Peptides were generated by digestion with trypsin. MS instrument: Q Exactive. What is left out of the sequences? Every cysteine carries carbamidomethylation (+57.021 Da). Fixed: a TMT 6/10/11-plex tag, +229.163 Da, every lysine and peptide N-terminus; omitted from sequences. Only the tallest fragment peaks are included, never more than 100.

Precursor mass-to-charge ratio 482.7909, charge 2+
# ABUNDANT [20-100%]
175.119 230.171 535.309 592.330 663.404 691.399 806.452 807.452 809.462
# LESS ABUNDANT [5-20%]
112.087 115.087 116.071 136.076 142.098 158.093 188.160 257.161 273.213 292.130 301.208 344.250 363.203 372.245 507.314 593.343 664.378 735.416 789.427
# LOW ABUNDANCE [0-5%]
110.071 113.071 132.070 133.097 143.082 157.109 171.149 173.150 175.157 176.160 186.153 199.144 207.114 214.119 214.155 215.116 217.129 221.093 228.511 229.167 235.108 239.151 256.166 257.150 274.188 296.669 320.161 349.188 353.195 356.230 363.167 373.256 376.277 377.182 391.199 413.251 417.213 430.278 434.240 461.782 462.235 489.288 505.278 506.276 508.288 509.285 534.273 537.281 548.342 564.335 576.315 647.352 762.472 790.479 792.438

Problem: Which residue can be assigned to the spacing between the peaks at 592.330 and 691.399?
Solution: Gap: 99.069 | Match: valine (V) | Residue mass: 99.068

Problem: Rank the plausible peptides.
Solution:
- AAYGVVR	99%

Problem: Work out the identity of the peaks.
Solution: 112.09 is Imm-R-NH3, 136.08 is Imm-Y, 157.11 is y1-H2O, 158.09 is y1-NH3, 171.15 is internal-VV-CO, 175.12 is y1, 199.14 is internal-VV, 207.11 is internal-AY-CO, 221.09 is internal-YG, 230.17 is intact tag, 235.11 is internal-AY, 256.17 is internal-GVV, 257.16 is y2-NH3, 273.21 is a1, 274.19 is y2, 292.13 is internal-AYG, 301.21 is b1, 320.16 is internal-YGV, 344.25 is a2, 356.23 is y3-NH3, 372.25 is b2, 373.26 is y3, 391.20 is internal-AYGV, 413.25 is y4-NH3, 430.28 is y4, 507.31 is a3, 535.31 is b3, 564.34 is a4, 576.32 is y5-NH3, 592.33 is b4, 593.34 is y5, 647.35 is y6-NH3, 663.40 is a5, 664.38 is y6, 691.40 is b5

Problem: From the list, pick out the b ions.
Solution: b1, b2, b3, b4 and b5.

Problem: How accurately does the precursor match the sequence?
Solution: A theoretical m/z of 482.7925 puts the error at -3.3 ppm.